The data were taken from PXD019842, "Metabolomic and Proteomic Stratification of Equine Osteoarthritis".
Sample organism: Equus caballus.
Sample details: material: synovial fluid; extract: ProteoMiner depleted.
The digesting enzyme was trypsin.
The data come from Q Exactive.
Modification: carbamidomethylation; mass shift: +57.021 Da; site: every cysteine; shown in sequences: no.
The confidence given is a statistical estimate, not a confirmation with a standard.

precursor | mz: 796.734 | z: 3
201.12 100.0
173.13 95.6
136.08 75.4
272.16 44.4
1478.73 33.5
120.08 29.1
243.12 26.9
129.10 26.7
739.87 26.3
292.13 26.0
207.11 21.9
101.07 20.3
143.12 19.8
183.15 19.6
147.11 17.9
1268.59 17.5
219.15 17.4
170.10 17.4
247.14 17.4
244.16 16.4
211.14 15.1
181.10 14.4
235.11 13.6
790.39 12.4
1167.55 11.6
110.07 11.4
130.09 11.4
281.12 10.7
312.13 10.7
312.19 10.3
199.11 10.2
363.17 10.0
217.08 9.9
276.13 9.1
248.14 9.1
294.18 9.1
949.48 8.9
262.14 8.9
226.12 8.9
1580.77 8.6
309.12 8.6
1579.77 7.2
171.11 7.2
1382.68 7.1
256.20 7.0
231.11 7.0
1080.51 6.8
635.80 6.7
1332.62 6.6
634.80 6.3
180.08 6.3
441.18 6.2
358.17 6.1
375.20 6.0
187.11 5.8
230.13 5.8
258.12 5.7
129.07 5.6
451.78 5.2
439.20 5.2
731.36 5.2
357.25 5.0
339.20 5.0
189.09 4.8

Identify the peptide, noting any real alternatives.
1. SLAYQFVTPLTSMTIRGMEDK (prob. 99%)

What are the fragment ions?
101.07 Imm-Q, 120.08 Imm-F, 129.10 y1-H2O+, 130.09 y1-NH3+, 136.08 Imm-Y, 147.11 y1+, 171.11 int(TP-CO), 173.13 a2+, 181.10 int(TP-H2O), 183.15 int(PL-CO), 189.09 int(TS), 199.11 int(TP), 201.12 b2+, 207.11 int(AY-CO), 211.14 int(PL), 219.15 int(FV-CO), 235.11 int(AY), 244.16 a3+, 247.14 int(FV), 248.14 int(QF-CO), 262.14 y2+, 272.16 b3+, 276.13 int(QF), 292.13 int(YQ), 294.18 int(TPL-H2O), 312.19 int(TPL), 363.17 int(AYQ), 375.20 int(QFV), 439.20 int(YQF), 634.80 y11++, 739.87 y13++, 790.39 y14++, 949.48 y8+, 1080.51 y9+, 1167.55 y10+, 1268.59 y11+, 1478.73 y13+, 1579.77 y14+, 1580.77 y14+ isotope

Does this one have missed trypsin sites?
Missed after R16; count 1.

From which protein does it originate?
Inter-alpha-trypsin inhibitor heavy chain H1 (ITIH1, A0A9L0S1S1), residues 596 to 616.

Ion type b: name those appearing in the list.
b2 and b3.

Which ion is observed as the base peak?
The peak at m/z 201.12 is b2+: the first 2 residues (SL), charge 1+.